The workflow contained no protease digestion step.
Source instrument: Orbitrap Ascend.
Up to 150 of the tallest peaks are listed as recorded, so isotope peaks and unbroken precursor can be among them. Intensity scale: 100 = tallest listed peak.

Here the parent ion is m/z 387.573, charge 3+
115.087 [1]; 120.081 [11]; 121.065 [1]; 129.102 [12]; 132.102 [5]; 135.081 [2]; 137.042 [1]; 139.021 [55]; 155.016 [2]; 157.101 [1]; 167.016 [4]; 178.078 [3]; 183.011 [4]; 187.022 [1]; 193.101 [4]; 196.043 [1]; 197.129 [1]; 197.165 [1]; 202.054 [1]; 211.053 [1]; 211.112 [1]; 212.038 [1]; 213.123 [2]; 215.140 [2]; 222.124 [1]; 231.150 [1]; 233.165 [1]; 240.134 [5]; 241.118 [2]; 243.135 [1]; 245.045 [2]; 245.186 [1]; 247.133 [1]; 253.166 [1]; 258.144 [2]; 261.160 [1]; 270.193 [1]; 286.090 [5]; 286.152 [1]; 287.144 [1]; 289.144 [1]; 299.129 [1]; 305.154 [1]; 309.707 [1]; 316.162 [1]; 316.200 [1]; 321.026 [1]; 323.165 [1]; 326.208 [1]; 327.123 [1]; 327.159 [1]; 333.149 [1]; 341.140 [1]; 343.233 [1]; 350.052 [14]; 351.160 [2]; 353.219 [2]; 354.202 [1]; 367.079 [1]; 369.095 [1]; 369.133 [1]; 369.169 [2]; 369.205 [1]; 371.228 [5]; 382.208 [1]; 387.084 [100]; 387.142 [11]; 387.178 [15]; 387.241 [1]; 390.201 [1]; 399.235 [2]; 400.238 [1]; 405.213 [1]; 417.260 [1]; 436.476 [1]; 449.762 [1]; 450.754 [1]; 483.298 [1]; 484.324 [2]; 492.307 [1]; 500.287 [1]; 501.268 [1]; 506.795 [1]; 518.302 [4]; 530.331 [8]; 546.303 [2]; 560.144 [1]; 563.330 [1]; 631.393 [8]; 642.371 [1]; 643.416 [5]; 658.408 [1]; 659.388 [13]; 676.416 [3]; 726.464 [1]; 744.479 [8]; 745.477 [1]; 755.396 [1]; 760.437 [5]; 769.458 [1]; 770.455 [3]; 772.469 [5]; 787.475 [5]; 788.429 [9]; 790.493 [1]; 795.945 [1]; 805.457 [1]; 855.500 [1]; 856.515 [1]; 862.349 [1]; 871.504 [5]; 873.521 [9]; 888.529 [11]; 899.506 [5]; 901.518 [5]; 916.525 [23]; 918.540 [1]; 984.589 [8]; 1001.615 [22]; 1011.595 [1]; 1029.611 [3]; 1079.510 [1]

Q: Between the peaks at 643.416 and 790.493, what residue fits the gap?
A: Spacing 147.077 -> phenylalanine (F), residue mass 147.068.

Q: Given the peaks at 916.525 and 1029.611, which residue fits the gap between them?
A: The difference is 113.086, which corresponds to leucine or isoleucine (L/I), residue mass 113.084.

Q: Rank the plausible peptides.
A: {"KEIFLRELI": 0.99}

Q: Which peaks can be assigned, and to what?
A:
120.08 → immonium F
121.07 → b2-NH3²⁺
132.10 → y1
240.13 → b2-H2O
241.12 → b2-NH3
245.19 → y2
258.14 → b2
316.20 → b5²⁺
343.23 → a3
353.22 → b3-H2O
354.20 → b3-NH3
371.23 → b3
390.20 → internal-EIF
399.24 → internal-LRE
400.24 → internal-LRE isotope
417.26 → internal-FLR
449.76 → b7-H2O²⁺
500.29 → b4-H2O
501.27 → b4-NH3
506.80 → b8-NH3²⁺
518.30 → b4
530.33 → y4
546.30 → internal-FLRE
631.39 → b5
643.42 → y5
769.46 → b6-H2O
770.46 → b6-NH3
772.47 → y6-H2O
787.48 → b6
790.49 → y6
888.53 → a7
899.51 → b7-NH3
916.53 → b7
1001.62 → a8
1011.60 → b8-H2O
1029.61 → b8

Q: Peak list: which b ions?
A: b2, b3, b4, b5, b6, b7 and b8.